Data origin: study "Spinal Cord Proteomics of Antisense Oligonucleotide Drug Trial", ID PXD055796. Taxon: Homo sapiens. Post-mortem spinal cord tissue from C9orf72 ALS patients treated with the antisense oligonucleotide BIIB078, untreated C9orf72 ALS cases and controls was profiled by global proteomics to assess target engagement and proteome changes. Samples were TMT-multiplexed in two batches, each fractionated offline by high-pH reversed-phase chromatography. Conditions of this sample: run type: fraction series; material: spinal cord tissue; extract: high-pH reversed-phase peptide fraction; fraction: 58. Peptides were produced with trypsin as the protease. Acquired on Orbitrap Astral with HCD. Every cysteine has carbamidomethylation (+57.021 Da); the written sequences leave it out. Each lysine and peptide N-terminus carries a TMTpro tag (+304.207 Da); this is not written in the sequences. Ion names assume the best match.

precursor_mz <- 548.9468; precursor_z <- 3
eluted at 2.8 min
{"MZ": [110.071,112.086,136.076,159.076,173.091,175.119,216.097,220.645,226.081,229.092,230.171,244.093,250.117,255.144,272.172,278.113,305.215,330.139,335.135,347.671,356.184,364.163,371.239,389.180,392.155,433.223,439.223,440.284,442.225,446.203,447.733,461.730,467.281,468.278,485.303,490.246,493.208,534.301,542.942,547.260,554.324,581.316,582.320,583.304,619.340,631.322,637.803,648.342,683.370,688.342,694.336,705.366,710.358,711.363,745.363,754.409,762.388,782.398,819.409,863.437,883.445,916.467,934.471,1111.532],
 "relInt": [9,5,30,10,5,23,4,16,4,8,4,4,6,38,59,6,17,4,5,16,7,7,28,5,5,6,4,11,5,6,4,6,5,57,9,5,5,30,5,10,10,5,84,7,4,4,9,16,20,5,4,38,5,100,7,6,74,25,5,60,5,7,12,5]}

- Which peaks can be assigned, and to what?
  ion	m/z
y_1 +R	175.119
y_2 +P	272.172
y_3 +V	371.239
y_4 +Y	534.301
y_5 +N	648.342
y_6 +G	705.366
y_7 +G	762.388
y_8 +T	863.437
y_9 +A	934.471
b_1 +Y	468.278
b_2 +N	582.320
b_3 +E	711.363
b_4 +A	782.398
b_5 +T	883.445
b_8 +GGN	1111.532
y_2-NH3	255.144
y_5-NH3	631.322
y_6-NH3	688.342
y_7-NH3	745.363
y_9-H2O	916.467
b_3-NH3	694.336
a_1	440.284
a_2	554.324
a_3	683.370
a_4	754.409
p-H2O^3+	542.942
int TG	159.076
int AT	173.091
int TGG	216.097
int NE-H2O	226.081
int GGN	229.092
int NE	244.093
int NY-CO	250.117
int NY	278.113
int TGGN	330.139
int GNY	335.135
int GGNY	392.155
R-NH3 immonium	112.086
Y immonium	136.076
whole tag	305.215

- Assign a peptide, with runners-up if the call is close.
  * YNEATGGNYVPR (prob. 99%)